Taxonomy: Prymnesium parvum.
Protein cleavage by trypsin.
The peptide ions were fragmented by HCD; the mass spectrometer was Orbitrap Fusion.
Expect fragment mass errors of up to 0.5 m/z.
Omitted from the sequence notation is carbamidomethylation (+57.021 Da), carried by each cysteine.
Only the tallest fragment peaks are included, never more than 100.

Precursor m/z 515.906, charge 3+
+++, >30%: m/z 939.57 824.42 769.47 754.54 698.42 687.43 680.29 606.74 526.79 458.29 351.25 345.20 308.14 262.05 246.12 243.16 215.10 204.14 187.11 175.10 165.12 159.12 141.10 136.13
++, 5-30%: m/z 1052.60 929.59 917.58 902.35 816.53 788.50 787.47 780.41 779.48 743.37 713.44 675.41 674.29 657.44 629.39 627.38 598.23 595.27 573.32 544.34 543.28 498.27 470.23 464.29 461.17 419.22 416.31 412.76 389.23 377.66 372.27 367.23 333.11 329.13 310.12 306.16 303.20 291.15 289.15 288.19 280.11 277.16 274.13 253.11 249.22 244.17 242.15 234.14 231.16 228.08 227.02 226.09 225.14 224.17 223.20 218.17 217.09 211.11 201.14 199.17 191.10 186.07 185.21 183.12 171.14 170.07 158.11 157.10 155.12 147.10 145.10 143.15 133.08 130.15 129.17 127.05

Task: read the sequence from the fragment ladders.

With a charge of 3+, the precursor at m/z 515.906 amounts to 1544.696 Da as a neutral molecule.

y series (read from the C-terminus; start 19.018, water plus a proton):
y1 175.10: +156.08 = R
y2 274.13: +99.03 = V
y3 345.20: +71.07 = A
y4 458.29: +113.09 = L/I
y5 573.32: +115.03 = D
y6 687.43: +114.11 = N
y7 824.42: +136.99 = H
y8 939.57: +115.15 = D
y9 1052.60: +113.03 = L/I
Last y -> MH+ (whole peptide): 493.10 = residues left unassigned

The steps fix [gap 493.10]LDHNDLAVR, where a mass stands for residues that they leave open. Mass does not tell L from I, so L stands for either.

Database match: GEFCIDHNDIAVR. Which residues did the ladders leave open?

The gap of 493.10 is GEFC[Carbamidomethyl], calculated 493.163.
The whole peptide comes to 1544.704 Da, against 1544.696 measured.

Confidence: high
Ions assigned: [(157.10, "y1-H2O"), (158.11, "y1-NH3"), (159.12, "a2"), (175.10, "y1"), (187.11, "b2"), (274.13, "y2"), (306.16, "a3"), (345.20, "y3"), (412.76, "y7²⁺"), (458.29, "y4"), (470.23, "y8²⁺"), (526.79, "y9²⁺"), (573.32, "y5"), (606.74, "y10²⁺"), (680.29, "y11²⁺"), (687.43, "y6"), (824.42, "y7"), (939.57, "y8"), (1052.60, "y9")]